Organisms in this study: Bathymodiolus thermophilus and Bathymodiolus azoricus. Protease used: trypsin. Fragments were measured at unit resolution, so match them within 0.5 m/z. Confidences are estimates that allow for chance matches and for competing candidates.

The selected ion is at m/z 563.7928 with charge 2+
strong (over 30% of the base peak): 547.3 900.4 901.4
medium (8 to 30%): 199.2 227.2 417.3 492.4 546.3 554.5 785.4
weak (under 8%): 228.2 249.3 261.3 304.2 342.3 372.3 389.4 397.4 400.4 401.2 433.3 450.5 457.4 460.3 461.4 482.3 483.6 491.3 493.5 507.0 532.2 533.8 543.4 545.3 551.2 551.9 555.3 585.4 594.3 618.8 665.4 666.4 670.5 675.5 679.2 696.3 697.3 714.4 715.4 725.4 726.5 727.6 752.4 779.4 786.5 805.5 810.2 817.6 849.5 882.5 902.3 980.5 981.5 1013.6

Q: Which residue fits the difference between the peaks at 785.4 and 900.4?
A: A difference of 115.0 is observed; it matches aspartate (D), residue mass 115.0.

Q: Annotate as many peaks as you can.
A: 457.4: y3 +FYK; 585.4: y4 +Q; 714.4: y5 +E; 785.4: y6 +A; 900.4: y7 +D; 1013.6: y8 +I; 227.2: b2 +II; 342.3: b3 +D; 817.6: b7; 980.5: b8 +Y; 697.3: y5-NH3; 882.5: y7-H2O; 199.2: a2; 554.5: precursor-H2O++; 715.4: y5 13C; 786.5: y6 13C; 901.4: y7 13C; 981.5: b8 13C

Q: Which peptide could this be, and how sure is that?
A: IIDAEQFYK
Conf.: 99%

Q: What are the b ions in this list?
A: b2, b3, b7 and b8.